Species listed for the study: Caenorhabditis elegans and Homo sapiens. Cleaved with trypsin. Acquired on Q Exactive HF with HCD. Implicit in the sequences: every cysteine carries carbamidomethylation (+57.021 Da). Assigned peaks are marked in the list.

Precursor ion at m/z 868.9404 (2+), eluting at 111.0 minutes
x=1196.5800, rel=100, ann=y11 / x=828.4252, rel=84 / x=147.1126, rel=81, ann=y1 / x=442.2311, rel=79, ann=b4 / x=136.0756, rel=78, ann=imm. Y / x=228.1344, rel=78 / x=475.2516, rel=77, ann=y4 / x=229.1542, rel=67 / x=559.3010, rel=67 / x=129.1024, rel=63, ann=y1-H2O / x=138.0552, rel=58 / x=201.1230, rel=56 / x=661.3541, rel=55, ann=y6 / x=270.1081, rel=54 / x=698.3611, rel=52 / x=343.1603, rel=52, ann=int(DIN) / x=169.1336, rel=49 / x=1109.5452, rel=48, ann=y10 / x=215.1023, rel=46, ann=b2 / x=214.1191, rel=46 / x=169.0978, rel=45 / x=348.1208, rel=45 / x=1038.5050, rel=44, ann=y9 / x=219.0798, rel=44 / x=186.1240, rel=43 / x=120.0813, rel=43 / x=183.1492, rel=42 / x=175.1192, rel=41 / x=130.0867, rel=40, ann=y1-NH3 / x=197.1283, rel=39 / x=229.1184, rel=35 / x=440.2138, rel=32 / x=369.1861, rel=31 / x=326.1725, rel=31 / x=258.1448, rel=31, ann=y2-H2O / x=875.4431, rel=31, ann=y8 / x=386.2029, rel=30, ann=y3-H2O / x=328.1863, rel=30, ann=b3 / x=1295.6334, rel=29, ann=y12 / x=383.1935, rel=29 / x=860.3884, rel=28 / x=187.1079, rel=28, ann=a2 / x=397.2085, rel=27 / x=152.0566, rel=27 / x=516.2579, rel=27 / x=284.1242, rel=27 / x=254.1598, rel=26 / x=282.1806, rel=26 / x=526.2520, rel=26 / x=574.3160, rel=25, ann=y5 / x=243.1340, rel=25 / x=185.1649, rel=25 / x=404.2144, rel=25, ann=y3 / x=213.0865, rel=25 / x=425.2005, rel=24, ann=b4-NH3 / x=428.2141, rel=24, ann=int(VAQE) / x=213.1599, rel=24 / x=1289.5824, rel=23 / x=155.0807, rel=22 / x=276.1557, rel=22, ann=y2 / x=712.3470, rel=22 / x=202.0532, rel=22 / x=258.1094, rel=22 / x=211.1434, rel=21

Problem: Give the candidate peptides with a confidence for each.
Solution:
* VDINVSAYDVSVAQEK - 0.99
Probably co-isolated: AM(ox)EVLDSFDSVTYDK, 2+, precursor 868.39. Ions: b2 at 219.0798; b3 at 348.1208; y4 at 526.2520; y6 at 712.3470; y11 at 1289.5824